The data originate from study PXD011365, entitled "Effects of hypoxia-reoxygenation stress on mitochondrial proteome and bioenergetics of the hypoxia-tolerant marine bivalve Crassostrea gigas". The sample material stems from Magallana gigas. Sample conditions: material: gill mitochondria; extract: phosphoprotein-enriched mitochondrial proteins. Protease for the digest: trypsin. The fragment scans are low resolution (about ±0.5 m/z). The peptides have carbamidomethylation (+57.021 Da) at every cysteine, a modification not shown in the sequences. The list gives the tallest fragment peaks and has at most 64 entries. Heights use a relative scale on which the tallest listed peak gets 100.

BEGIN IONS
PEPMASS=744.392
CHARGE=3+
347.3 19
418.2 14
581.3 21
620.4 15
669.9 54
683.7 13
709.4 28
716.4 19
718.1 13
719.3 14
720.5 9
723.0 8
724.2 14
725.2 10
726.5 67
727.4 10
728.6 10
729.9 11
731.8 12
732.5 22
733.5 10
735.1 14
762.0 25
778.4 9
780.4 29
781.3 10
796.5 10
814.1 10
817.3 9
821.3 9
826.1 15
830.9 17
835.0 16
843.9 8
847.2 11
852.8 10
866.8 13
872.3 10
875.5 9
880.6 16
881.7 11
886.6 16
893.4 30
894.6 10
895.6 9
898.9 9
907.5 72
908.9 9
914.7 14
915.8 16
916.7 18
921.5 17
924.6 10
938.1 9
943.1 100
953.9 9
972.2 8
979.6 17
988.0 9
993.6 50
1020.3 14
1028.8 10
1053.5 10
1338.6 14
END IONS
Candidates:
- VGVWGPNTIEWVIAQYATAR [secure, 99%]
Modified residues: none | Chemical formula: C104H155N27O28 | Monoisotopic mass: 2230.1535 Da | Share of listed intensity explained: 50% | Bonds covered: 10 of 19 | Precursor neutral mass: 2230.154 Da | Order not fixed by the main ion series: V1-I9, A19-R20
Explained peaks: 943.1 = b17(2+) | 907.5 = b16(2+) | 726.5 = b13(2+) | 669.9 = b12(2+) | 993.6 = b18(2+) | 893.4 = y8 | 780.4 = y7 | 709.4 = y6 | 581.3 = y5 | 347.3 = y3 | 826.1 = b15(2+) | 620.4 = b11(2+) | 1338.6 = b12 | 418.2 = y4 | 781.3 = y7 M+1 | 1053.5 = b10 | 924.6 = b9 | 875.5 = y8-H2O